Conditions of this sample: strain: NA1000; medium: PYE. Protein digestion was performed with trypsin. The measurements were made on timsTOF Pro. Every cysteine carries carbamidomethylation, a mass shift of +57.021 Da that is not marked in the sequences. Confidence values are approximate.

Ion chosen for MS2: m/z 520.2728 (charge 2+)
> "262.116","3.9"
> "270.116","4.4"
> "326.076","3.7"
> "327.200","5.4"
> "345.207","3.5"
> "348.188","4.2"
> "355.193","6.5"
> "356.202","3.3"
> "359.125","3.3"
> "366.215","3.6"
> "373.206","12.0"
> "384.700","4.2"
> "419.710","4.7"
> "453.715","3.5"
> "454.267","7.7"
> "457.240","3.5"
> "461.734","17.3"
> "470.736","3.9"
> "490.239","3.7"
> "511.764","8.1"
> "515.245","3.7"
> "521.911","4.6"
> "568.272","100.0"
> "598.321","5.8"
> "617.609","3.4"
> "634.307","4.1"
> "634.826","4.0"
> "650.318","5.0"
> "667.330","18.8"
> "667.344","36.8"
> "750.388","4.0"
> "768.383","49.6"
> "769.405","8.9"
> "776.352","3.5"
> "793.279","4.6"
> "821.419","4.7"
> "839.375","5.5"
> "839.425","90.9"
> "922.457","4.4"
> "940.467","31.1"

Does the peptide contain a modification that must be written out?
No modification to report.

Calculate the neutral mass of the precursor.
Neutral mass: 1038.531 Da; formula: (m/z − 1.00728) × 2.

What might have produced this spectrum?
VTATVGSYNK
Confidence: 99%
Lower-ranked matches: none

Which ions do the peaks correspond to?
y(5) 568.272 | y(6) 667.344 | y(7) 768.383 | y(7)++ 384.700 | y(8) 839.425 | y(9) 940.467 | y(9)++ 470.736 | b(4) 373.206 | y(6)-NH3 650.318 | y(7)-H2O 750.388 | y(8)-H2O 821.419 | y(9)-H2O 922.457 | y(9)-H2O++ 461.734 | b(4)-H2O 355.193 | b(5)-H2O 454.267 | b(7)-H2O 598.321 | p-NH3++ 511.764

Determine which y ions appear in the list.
y5, y6, y7, y8 and y9.